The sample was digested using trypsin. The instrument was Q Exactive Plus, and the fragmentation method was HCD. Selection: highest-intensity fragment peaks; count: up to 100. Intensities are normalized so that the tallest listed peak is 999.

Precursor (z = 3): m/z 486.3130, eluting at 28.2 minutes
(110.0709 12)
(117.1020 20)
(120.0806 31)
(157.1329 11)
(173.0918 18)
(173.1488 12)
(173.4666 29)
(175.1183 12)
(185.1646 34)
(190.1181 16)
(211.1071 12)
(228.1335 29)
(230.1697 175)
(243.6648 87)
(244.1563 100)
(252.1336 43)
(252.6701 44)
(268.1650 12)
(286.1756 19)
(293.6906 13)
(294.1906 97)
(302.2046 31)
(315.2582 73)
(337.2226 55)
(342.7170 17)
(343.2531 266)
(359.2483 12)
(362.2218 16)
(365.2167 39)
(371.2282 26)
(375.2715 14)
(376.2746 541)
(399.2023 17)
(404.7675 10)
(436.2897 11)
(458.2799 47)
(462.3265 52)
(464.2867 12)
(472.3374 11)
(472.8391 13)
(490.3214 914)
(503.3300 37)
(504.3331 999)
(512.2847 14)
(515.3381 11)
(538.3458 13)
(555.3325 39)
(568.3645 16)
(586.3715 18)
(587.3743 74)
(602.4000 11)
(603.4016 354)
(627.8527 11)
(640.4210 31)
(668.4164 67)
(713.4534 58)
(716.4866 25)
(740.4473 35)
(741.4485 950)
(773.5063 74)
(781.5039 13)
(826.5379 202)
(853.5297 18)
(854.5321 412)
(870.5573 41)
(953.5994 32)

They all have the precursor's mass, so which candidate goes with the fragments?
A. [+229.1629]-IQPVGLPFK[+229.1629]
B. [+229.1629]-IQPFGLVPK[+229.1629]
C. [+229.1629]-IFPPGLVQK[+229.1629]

Which one? C, [+229.1629]-IFPPGLVQK[+229.1629]. How many b and y ions does each candidate match? 3 for A, 3 for B and 14 for C.

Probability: 99%
What each peak is: 120.0806 imm F, 228.1335 internal-VQ, 230.1697 tag ion, 244.1563 y_2-NH3++, 252.1336 internal-PPG, 252.6701 y_2++, 268.1650 internal-PGL, 293.6906 y_3-NH3++, 302.2046 y_3++, 315.2582 a_1, 343.2531 b_1, 359.2483 y_1-NH3, 365.2167 internal-PPGL, 376.2746 y_1, 399.2023 internal-FPPG, 462.3265 a_2, 464.2867 internal-PPGLV, 490.3214 b_2, 504.3331 y_2, 586.3715 y_3-NH3, 587.3743 b_3, 603.4016 y_3, 713.4534 a_5, 716.4866 y_4, 741.4485 b_5, 773.5063 y_5, 826.5379 a_6, 853.5297 y_6-NH3, 854.5321 b_6, 870.5573 y_6, 953.5994 b_7